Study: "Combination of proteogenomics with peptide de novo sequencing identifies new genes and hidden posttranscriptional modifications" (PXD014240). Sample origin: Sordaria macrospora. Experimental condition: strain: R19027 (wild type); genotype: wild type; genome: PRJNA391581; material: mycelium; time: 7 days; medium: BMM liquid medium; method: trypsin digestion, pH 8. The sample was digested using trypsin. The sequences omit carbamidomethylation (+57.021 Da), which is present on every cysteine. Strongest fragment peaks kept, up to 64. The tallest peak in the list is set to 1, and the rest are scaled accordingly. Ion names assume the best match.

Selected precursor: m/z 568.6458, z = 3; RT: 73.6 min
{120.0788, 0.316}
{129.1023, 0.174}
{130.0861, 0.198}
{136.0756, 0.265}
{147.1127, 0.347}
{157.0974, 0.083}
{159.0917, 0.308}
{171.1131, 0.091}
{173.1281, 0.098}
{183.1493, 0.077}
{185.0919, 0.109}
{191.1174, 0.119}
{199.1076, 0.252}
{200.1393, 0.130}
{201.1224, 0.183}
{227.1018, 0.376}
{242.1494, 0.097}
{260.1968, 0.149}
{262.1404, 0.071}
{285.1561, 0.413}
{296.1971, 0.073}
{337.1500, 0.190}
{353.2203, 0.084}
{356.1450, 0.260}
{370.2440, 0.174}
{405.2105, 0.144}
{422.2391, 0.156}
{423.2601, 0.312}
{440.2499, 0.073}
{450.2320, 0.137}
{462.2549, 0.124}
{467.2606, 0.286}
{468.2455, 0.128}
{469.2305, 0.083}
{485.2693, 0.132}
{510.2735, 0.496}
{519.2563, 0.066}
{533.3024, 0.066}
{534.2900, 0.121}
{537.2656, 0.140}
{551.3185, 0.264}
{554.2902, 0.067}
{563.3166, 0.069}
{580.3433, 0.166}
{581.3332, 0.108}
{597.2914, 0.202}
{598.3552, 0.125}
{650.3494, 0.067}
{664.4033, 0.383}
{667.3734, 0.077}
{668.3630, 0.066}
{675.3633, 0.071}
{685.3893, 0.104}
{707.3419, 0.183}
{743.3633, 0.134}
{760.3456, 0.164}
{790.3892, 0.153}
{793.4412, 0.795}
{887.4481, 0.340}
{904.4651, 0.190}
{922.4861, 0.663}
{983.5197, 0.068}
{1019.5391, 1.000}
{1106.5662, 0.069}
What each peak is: y1-H2O (129.10), y1-NH3 (130.09), Imm-Y (136.08), y1 (147.11), int SP-CO (157.10), b2 (171.11), int IS-CO (173.13), int SP (185.09), int PE-CO (199.11), int IS (201.12), int PE (227.10), int LQ (242.15), y2 (260.20), b3 (285.16), int PEE (356.15), int LQY (405.21), y3 (423.26), b5-H2O (467.26), b5-NH3 (468.25), int PEEL (469.23), b5 (485.27), y8^2+ (510.27), y4-NH3 (534.29), y4 (551.32), b6-H2O (580.34), b6-NH3 (581.33), int PEELQ (597.29), b6 (598.36), y5 (664.40), b7-H2O (667.37), b7-NH3 (668.36), b7 (685.39), int PEELQY (760.35), y6 (793.44), y7 (922.49), y8 (1019.54), y9 (1106.57)
ID: LGNISLSPEELQYLK (secure, 99%)
Monoisotopic mass: 1702.9142 Da
Mass error: +0.8 ppm
Matched intensity: 71%
Bonds covered: 12 of 14
Observed mass: 1702.916 Da
Order not shown by the fragments: L1-G2, I4-S5